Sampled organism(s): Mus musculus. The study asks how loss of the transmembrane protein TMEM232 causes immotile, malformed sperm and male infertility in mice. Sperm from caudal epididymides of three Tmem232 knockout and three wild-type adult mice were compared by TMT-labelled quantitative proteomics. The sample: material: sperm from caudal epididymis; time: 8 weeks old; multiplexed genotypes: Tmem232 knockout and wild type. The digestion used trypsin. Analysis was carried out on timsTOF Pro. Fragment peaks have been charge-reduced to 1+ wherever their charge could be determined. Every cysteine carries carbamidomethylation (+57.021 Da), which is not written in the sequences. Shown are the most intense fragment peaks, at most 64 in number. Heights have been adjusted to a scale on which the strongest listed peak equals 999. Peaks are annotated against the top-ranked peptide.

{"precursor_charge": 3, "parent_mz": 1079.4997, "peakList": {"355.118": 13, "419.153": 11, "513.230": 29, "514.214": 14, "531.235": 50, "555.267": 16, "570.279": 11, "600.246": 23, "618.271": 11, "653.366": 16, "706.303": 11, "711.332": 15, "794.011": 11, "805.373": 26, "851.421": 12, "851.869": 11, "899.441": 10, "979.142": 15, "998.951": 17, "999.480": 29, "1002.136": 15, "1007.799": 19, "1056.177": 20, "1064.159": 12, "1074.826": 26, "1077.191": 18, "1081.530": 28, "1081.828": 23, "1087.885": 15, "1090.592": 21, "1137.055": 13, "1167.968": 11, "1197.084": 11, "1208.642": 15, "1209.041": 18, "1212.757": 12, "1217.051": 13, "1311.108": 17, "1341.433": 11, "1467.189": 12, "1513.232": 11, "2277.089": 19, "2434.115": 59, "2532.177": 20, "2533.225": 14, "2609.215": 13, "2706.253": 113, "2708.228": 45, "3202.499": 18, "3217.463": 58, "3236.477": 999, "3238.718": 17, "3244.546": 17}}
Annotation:
precursor	3236.477
y24	2706.253
b5	531.235
b5-H2O	513.230
y10	1090.592
y22	2532.177
y18++	998.951
b5-NH3	514.214
y21++	1217.051
y20++	1137.055
y26++	1467.189
b6	618.271
Best hit: SESNLSSVCYIFESNNEGEKICDSVGLAK
Probability: 90%
Other candidates: n/a
Formula: C135H214N36O52S2
Monoisotopic mass: 3235.4649 Da
Precursor mass error: +3.8 ppm
Share of listed intensity explained: 63%
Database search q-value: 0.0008
Taxon: Mus musculus